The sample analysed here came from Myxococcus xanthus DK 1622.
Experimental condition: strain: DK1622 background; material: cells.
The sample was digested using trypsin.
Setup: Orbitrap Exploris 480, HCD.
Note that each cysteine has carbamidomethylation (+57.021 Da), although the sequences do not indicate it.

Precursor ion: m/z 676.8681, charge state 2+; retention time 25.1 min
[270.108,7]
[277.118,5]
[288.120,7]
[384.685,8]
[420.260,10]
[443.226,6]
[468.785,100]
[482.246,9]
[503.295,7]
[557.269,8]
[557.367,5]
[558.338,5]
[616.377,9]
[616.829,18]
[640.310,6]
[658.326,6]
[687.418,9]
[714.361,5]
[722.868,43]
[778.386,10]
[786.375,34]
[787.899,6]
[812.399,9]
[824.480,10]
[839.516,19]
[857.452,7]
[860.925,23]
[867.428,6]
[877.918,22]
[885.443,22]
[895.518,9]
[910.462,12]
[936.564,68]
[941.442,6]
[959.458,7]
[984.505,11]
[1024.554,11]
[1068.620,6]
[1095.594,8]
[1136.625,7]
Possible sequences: {"ESAEPPALAALQR": 0.65}
Peak labels:
[270.108,7] b(3)-H2O
[277.118,5] ?
[288.120,7] b(3)
[384.685,8] ?
[420.260,10] y(8)++
[443.226,6] ?
[468.785,100] y(9)++
[482.246,9] ?
[503.295,7] ?
[557.269,8] ?
[557.367,5] ?
[558.338,5] y(5)
[616.377,9] ?
[616.829,18] ?
[640.310,6] ?
[658.326,6] ?
[687.418,9] ?
[714.361,5] ?
[722.868,43] ?
[778.386,10] ?
[786.375,34] ?
[787.899,6] ?
[812.399,9] ?
[824.480,10] ?
[839.516,19] y(8)
[857.452,7] ?
[860.925,23] ?
[867.428,6] ?
[877.918,22] ?
[885.443,22] ?
[895.518,9] ?
[910.462,12] ?
[936.564,68] y(9)
[941.442,6] ?
[959.458,7] ?
[984.505,11] ?
[1024.554,11] ?
[1068.620,6] ?
[1095.594,8] ?
[1136.625,7] ?